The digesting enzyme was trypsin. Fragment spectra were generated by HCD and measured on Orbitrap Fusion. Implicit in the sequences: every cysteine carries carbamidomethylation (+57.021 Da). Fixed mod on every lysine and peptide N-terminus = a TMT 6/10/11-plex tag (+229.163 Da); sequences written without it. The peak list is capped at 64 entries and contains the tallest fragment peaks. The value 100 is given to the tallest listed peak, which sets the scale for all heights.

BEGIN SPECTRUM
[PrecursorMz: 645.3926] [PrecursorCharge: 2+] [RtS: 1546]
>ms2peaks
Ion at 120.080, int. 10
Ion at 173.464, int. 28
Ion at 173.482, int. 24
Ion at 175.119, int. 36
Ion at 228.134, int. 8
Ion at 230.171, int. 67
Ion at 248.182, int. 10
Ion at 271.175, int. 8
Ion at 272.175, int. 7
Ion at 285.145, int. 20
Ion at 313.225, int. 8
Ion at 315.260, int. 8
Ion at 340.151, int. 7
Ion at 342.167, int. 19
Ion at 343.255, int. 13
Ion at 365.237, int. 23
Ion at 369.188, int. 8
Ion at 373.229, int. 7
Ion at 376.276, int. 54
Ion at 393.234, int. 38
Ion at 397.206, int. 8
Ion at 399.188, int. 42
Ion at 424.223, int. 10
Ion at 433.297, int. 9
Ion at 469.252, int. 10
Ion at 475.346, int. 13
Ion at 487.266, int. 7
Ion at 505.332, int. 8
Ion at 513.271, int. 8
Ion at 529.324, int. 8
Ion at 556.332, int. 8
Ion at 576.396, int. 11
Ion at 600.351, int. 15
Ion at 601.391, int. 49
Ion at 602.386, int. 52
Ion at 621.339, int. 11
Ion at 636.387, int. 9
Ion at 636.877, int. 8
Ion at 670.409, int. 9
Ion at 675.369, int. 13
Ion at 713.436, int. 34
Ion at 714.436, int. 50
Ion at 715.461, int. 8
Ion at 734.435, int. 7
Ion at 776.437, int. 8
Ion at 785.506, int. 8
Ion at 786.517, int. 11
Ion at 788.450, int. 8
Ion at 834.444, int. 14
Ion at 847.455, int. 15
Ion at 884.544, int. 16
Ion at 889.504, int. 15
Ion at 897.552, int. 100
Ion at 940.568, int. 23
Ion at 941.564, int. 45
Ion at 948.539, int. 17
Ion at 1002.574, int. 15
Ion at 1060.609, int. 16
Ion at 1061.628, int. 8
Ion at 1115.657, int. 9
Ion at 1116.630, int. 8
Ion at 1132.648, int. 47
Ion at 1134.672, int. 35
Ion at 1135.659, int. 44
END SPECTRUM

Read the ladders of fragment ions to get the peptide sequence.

Neutral precursor mass: 1288.771 Da, from m/z 645.3926 at charge 2+.

b ladder, starting at 1.007 for a proton, read from the N-terminus:
b1 393.234: +392.227 = Y with the terminal +229.16
b ion 675.369: +282.135 = unidentified residues
b ion 788.450: +113.081 = L/I
b ion 889.504: +101.054 = T
b ion 1002.574: +113.070 = L/I
b ion 1115.657: +113.083 = L/I
From the end of the b ladder to the whole peptide (MH+, less water): 156.11 = R

Reading, N- to C-terminus: Y[282.135 Da]LTLLR (unresolved stretches are given as masses). Mass does not tell L from I, so L stands for either.

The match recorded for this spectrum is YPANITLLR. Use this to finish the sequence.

282.135 Da is PAN, whose residues add up to 282.133.
Its calculated mass is 1288.771 Da, and the precursor gives 1288.771.

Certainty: firm
Annotated peaks: 175.12 (y(1)), 230.17 (whole tag), 271.18 (y(2)-NH3), 365.24 (y(6)++), 393.23 (b(1)), 636.39 (prec-H2O++), 636.88 (prec-NH3++), 675.37 (b(4)), 788.45 (b(5)), 889.50 (b(6)), 897.55 (y(8)), 1002.57 (b(7)), 1115.66 (b(8))